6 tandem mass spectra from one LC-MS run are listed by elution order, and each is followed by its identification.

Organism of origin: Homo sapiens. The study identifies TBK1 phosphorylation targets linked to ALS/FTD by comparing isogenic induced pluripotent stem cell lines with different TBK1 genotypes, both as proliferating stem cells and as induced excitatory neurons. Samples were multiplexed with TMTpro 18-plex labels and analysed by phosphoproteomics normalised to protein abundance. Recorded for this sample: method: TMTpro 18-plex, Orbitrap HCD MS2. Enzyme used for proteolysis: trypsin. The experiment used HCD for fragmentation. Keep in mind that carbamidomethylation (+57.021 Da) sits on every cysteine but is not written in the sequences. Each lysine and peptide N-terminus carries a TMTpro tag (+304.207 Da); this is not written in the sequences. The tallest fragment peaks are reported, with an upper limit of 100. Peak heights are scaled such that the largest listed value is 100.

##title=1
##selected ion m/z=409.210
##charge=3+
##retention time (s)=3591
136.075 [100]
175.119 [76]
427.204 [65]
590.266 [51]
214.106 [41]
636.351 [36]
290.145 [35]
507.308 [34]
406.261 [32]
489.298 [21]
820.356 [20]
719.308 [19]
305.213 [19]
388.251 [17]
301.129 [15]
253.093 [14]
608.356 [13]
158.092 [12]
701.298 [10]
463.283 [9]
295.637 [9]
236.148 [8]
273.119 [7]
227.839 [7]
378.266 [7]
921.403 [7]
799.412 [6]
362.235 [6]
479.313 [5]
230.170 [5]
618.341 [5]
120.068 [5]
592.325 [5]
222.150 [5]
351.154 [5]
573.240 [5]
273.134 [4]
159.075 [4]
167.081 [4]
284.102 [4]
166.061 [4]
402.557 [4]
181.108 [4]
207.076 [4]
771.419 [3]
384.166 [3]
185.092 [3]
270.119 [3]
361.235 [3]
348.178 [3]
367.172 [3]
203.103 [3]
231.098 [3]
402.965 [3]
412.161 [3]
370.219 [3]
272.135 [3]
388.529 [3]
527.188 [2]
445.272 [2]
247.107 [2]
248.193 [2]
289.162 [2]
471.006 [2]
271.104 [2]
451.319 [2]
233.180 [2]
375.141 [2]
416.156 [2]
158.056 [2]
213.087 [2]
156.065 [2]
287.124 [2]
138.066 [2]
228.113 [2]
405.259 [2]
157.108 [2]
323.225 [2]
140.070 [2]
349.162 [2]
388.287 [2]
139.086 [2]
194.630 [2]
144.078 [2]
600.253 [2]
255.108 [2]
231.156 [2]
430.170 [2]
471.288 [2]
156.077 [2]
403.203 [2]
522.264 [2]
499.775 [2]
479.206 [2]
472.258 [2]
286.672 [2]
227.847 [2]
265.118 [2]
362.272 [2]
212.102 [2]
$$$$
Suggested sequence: TTEYHDR
Match probability: 0.99
Source protein: Bifunctional glutamate/proline--tRNA ligase (EPRS1, P07814)
Annotation:
ion	m/z
immonium Y	136.08
y1	175.12
y3	427.20
y4	590.27
y3(2+)	214.11
b3	636.35
y2	290.15
b2	507.31
b1	406.26
b2-H2O	489.30
y6	820.36
y5	719.31
tag ion	305.21
internal-YH	301.13
internal-HD	253.09
a3	608.36
y1-NH3	158.09
y5-H2O	701.30
y4(2+)	295.64
y2-NH3	273.12
a1	378.27
b4	799.41
a2	479.31
b3-H2O	618.34
y5-H2O(2+)	351.15
y4-NH3	573.24
internal-YH-CO	273.13
a4	771.42
internal-TE-CO	203.10
internal-TE	231.10
internal-EYH-H2O	412.16
y2-H2O	272.14
internal-YHD	416.16
internal-TE-H2O	213.09
y4-NH3(2+)	287.12
y1-H2O	157.11
internal-EYH	430.17
precursor-H2O(3+)	403.20

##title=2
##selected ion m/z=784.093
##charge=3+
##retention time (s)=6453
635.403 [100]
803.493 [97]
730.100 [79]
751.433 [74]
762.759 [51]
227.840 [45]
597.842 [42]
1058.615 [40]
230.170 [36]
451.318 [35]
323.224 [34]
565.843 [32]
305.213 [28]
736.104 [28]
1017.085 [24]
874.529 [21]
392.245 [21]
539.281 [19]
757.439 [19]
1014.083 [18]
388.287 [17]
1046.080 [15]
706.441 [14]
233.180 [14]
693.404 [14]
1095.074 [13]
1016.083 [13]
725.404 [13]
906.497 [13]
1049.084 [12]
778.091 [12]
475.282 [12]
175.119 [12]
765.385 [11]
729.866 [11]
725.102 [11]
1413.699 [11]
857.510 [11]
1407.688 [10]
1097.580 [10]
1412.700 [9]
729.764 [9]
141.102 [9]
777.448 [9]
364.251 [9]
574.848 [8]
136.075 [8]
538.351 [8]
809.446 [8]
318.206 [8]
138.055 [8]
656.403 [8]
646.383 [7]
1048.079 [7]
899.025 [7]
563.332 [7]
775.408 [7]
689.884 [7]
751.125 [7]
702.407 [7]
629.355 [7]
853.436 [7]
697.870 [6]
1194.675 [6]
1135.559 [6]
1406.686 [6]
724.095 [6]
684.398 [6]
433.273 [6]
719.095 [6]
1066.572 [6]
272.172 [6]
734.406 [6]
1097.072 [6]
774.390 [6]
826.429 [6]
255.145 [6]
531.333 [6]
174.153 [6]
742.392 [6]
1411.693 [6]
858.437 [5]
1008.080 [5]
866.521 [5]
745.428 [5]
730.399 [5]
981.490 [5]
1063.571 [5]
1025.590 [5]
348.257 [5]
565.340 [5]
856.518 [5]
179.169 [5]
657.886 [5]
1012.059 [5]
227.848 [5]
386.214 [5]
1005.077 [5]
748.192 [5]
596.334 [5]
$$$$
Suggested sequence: SM[Oxidation]PGKS[Phospho]PSAPAPSK
Match probability: 0.99
Source protein: Neuron navigator 2 (NAV2, Q8IVL1)
Annotation:
ion	m/z
y3	635.40
y5	803.49
precursor-H3PO4(3+)	751.43
precursor-CH4SO(3+)	762.76
b6-H3PO4(2+)	597.84
y8	1058.62
y1	451.32
tag ion	305.21
y6	874.53
b1	392.25
b2	539.28
y4	706.44
b9-H3PO4(2+)	725.40
y12(2+)	906.50
precursor-H2O(3+)	778.09
b2-CH4SO	475.28
b9-H2O(2+)	765.39
b8-H2O(2+)	729.87
y6-NH3	857.51
a1	364.25
y2	538.35
b11-H3PO4(2+)	809.45
y3(2+)	318.21
b5(2+)	563.33
b8-H3PO4(2+)	689.88
b4-CH4SO	629.36
b6-H3PO4	1194.68
b9(2+)	774.39
b11(2+)	858.44
y6-H2O	856.52

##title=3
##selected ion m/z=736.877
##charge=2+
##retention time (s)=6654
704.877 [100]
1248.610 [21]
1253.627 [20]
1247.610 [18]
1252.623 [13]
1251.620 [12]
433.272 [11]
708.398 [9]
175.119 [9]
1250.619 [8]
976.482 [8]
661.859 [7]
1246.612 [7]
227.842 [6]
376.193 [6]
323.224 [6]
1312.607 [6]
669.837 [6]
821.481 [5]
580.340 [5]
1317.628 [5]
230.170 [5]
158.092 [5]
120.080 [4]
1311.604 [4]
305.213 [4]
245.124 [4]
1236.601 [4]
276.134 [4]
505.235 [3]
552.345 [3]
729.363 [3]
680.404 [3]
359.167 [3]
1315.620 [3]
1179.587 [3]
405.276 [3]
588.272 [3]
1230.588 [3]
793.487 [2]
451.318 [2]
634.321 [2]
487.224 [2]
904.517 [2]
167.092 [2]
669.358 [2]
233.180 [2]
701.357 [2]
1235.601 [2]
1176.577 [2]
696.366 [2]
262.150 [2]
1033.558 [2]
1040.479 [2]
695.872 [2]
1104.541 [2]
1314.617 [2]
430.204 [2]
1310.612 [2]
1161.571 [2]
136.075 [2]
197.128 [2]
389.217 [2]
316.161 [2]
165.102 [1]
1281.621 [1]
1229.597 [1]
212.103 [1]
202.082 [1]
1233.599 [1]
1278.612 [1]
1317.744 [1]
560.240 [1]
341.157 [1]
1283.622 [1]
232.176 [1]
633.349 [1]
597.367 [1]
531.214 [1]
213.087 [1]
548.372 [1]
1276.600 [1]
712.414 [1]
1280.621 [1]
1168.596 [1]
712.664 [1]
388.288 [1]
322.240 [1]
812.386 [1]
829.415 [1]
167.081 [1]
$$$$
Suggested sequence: QFQLM[Oxidation]ENSR
Match probability: 0.99
Source protein: PALM2-AKAP2 fusion protein (PALM2AKAP2, Q9Y2D5)
Annotation:
ion	m/z
precursor-CH4SO(2+)	704.88
b1	433.27
b3	708.40
y1	175.12
y8-CH4SO	976.48
y3	376.19
b4	821.48
b2	580.34
y1-NH3	158.09
immonium F	120.08
tag ion	305.21
y2-NH3	245.12
y4	505.24
a2	552.35
a3	680.40
y3-NH3	359.17
a1	405.28
y5-CH4SO	588.27
a4	793.49
y4-H2O	487.22
b5-CH4SO	904.52
y6-CH4SO	701.36
y2	262.15
b6-CH4SO	1033.56
y8	1040.48
b8-H2O isotope	1281.62
b8-H2O	1280.62
y7-CH4SO	829.42

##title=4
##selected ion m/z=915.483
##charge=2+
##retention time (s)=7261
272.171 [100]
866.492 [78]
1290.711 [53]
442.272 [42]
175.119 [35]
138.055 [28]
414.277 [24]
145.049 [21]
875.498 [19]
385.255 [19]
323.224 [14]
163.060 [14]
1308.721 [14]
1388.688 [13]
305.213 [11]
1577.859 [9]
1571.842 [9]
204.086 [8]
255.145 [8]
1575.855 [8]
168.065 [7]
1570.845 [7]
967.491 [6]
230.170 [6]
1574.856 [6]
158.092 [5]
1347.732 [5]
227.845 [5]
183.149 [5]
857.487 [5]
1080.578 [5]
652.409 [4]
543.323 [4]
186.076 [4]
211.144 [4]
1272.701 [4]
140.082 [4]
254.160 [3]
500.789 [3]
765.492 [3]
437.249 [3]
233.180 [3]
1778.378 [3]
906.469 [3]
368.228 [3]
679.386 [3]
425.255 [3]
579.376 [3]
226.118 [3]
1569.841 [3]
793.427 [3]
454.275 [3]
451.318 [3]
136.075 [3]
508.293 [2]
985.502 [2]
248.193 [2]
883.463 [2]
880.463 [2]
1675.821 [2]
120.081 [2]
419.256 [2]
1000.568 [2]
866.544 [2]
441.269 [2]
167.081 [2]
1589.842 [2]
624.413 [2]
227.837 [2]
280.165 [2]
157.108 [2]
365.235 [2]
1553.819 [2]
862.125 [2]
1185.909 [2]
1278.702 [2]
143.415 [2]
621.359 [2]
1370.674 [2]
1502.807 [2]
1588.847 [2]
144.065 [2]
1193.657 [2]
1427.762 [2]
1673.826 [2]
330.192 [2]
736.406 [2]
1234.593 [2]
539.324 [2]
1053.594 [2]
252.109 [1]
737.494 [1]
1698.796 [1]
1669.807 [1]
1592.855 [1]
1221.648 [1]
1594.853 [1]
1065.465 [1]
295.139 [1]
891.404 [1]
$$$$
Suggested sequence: HPLLSSGGPQS[Phospho]PLR
Match probability: 0.95
Source protein: Calmodulin-regulated spectrin-associated protein 3 (CAMSAP3, Q9P1Y5)
Annotation:
ion	m/z
precursor-H3PO4(2+)	866.49
y13-H3PO4	1290.71
b1	442.27
y1	175.12
a1	414.28
y3	385.26
y13	1388.69
tag ion	305.21
y10-H3PO4	967.49
y1-NH3	158.09
b11-H3PO4	1347.73
internal-PL-CO	183.15
y11-H3PO4	1080.58
b3	652.41
internal-PL	211.14
b4	765.49
precursor-H2O(2+)	906.47
y3-NH3	368.23
y6-H3PO4	679.39
internal-PQ	226.12
y8-H3PO4	793.43
y4-H3PO4	454.28
y9-H3PO4	880.46
a3	624.41
y1-H2O	157.11
b10	1278.70
y13-H2O	1370.67
y12-H3PO4	1193.66
y7-H3PO4	736.41
b2	539.32
b8	1053.59
a4	737.49
y10	1065.47
y8	891.40

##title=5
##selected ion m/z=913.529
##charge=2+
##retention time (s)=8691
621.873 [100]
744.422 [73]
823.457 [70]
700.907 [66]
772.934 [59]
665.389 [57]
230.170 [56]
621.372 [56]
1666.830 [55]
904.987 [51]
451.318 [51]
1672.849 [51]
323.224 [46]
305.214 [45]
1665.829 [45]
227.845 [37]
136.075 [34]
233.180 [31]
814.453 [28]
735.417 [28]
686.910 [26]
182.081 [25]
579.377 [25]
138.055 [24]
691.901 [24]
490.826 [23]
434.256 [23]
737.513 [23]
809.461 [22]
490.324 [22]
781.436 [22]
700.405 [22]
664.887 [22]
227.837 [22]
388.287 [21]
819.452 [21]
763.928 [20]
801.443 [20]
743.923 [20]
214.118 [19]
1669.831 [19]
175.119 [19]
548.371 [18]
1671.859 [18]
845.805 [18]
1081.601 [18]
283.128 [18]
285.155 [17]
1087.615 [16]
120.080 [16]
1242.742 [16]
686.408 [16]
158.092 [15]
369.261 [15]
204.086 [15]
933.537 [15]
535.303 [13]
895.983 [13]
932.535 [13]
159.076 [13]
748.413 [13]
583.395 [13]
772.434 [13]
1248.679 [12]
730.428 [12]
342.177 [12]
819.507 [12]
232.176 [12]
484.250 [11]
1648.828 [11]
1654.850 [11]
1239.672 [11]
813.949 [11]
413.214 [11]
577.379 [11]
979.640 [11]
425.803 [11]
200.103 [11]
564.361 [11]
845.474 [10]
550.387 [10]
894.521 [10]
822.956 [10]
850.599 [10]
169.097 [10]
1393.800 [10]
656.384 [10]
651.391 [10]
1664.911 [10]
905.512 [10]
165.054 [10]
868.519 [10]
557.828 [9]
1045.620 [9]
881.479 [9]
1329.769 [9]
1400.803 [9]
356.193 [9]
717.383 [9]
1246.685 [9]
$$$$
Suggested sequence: ETVNALISDQK
Match probability: 0.90
Source protein: Lysine-specific demethylase 3B (KDM3B, Q7LBC6)
Annotation:
ion	m/z
y1	451.32
tag ion	305.21
y2	579.38
b1	434.26
y4	781.44
b5	819.45
b5-H2O	801.44
b6 isotope	933.54
b2	535.30
b6	932.54
b4	748.41
y5	894.52
b7	1045.62

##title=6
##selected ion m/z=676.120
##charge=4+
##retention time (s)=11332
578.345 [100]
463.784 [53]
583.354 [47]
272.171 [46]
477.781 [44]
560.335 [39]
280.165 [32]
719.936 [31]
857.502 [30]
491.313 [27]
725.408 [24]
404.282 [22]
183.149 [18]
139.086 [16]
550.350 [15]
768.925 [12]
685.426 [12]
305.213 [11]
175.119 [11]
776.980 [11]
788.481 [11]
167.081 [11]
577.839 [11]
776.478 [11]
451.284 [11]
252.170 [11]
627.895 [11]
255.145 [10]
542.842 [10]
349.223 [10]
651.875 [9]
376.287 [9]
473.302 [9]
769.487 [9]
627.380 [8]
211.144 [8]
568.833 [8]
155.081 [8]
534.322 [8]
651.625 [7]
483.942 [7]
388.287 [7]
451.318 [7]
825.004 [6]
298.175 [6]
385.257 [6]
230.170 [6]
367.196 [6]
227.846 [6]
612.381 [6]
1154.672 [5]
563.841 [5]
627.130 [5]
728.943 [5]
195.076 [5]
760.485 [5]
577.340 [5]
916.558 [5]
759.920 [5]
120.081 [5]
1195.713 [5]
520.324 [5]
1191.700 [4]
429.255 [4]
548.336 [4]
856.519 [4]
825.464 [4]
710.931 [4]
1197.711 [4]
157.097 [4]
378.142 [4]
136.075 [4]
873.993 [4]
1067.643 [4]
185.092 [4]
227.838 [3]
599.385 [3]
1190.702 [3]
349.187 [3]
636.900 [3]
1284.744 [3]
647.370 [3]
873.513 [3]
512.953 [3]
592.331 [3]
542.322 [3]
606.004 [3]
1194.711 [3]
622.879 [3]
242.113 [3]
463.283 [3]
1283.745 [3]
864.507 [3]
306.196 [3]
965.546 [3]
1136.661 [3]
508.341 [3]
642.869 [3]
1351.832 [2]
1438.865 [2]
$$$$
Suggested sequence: VSSPLS[Phospho]PLSPGIKS[Phospho]PTIPR
Match probability: 0.99
Source protein: CTTNBP2 N-terminal-like protein (CTTNBP2NL, Q9P2B4)
Annotation:
ion	m/z
b3	578.35
y5	583.35
y2	272.17
b3-H2O	560.34
internal-SPL-H2O	280.17
y11-H3PO4(2+)	719.94
b6-H3PO4	857.50
b2	491.31
y10(2+)	725.41
b1	404.28
internal-PL-CO	183.15
a3	550.35
y11(2+)	768.93
tag ion	305.21
y1	175.12
y12-H3PO4(2+) isotope	776.98
b5	788.48
internal-SP-H2O	167.08
y12-H3PO4(2+)	776.48
y9-H3PO4(2+)	627.90
y2-NH3	255.15
y7-H3PO4(2+)	542.84
precursor-H3PO4(4+) isotope	651.88
a1	376.29
b2-H2O	473.30
internal-PL	211.14
internal-PG	155.08
precursor-H3PO4(4+)	651.63
y10(3+)	483.94
y13-H3PO4(2+)	825.00
internal-SPL	298.18
y3	385.26
b9-H3PO4	1154.67
a5	760.49
y11-H2O(2+)	759.92
y12(2+)	825.46
internal-SP-CO	157.10
internal-PLS[Phospho]	378.14
y13(2+)	873.99
b8-H3PO4	1067.64
internal-SP	185.09
y8-H3PO4(2+)	599.39
y11(3+)	512.95
internal-SPG	242.11
y10-H3PO4	1351.83
y11-H3PO4	1438.87